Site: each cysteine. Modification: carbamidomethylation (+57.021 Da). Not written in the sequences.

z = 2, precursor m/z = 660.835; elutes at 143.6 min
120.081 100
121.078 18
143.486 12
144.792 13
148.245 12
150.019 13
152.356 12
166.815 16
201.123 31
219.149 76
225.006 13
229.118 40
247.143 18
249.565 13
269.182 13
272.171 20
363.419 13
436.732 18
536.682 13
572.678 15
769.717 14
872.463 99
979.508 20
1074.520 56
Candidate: VFSDPDQFLPR
How sure: fairly confident
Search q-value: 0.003
Interpreted peaks: immonium F = 120.081, y7 = 872.463, a2 = 219.149, y9 = 1074.520, y2 = 272.171, b2 = 247.143, y7²⁺ = 436.732

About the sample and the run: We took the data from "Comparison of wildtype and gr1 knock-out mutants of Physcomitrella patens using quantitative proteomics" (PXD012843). The specimen is from Physcomitrium patens. Conditions of this sample: material: protonema; treatment: low light; mixed genotypes: wild type background (plastid roGFP2 sensor line) and gr1 knockout. Protease: trypsin. Fragment spectra were generated by HCD and measured on Q Exactive.